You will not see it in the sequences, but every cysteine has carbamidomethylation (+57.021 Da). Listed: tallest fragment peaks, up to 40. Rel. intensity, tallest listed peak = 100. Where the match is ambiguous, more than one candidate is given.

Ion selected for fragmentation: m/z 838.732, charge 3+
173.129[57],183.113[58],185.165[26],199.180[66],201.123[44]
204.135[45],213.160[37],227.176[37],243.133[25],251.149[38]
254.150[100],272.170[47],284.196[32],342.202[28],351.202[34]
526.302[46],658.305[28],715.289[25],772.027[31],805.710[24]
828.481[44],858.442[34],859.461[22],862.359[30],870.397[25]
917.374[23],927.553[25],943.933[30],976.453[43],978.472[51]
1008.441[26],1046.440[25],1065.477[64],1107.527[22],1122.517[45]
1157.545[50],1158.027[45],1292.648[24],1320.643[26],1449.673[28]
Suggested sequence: VTALNEFLKEEGHECVCFFGK (prob. 0.90)
PTMs: only the fixed ones
Molecular formula: C112H168N28O34S2
Calculated monoisotopic mass: 2513.1719 Da
Matched intensity: 42%
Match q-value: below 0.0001
From protein: Superfamily II DNA and RNA helicase/ p47/ ATP-dependent (QR46_4623, A0A132NMU3)
Location: 524-544
Species: Giardia duodenalis
Observed mass: 2513.174 Da
Ion assignments:
ion	m/z
a2	173.13
b2-H2O	183.11
b2	201.12
y2	204.14
b3-H2O	254.15
y3	351.20
y5	658.31
y19+++	772.03
y20+++	805.71
y14++	870.40
y15++	943.93
y16++	1008.44
y8	1046.44
y17++	1065.48
y19++	1157.55

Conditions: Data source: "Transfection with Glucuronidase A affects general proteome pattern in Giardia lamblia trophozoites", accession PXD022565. The sample was obtained from Giardia duodenalis assemblage B. The sample: strain: WBC6; material: trophozoites; genotype: wild type (untransfected); medium: modified TYI-S-33. Proteins were proteolysed with trypsin. Spectra from Q Exactive HF, fragmentation method HCD.